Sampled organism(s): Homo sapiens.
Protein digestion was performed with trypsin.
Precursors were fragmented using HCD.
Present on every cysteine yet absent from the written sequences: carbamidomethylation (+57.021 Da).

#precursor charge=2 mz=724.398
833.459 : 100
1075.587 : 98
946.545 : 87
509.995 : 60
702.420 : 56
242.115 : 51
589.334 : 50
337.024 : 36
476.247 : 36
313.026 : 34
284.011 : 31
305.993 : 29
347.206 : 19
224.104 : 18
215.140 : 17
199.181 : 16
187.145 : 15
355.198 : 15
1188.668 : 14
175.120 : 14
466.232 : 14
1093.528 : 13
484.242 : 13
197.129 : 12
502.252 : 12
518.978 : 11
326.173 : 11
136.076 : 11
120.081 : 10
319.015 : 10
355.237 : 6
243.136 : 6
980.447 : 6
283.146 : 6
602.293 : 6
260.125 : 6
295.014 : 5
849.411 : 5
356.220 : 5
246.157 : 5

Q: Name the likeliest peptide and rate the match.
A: ASTIEIMLLETAR - 0.99

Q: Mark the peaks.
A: 175.12 -> y1, 187.15 -> internal TI-CO, 197.13 -> internal TI-H2O, 215.14 -> internal TI, 242.12 -> b3-H2O, 243.14 -> internal IE, 246.16 -> y2, 260.13 -> b3, 347.21 -> y3, 355.20 -> b4-H2O, 356.22 -> internal IEI, 476.25 -> y4, 484.24 -> b5-H2O, 502.25 -> b5, 589.33 -> y5, 702.42 -> y6, 833.46 -> y7, 946.55 -> y8, 1075.59 -> y9, 1188.67 -> y10

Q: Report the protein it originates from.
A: Oxysterols receptor LXR-beta (NR1H2, P55055), residues 305 to 317.

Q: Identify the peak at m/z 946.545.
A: Ion: y8. m/z: 946.545. Corresponds to the last 8 residues (IMLLETAR), charge 1+.

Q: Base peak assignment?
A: m/z 833.459 represents y7, namely the last 7 residues (MLLETAR), charge 1+.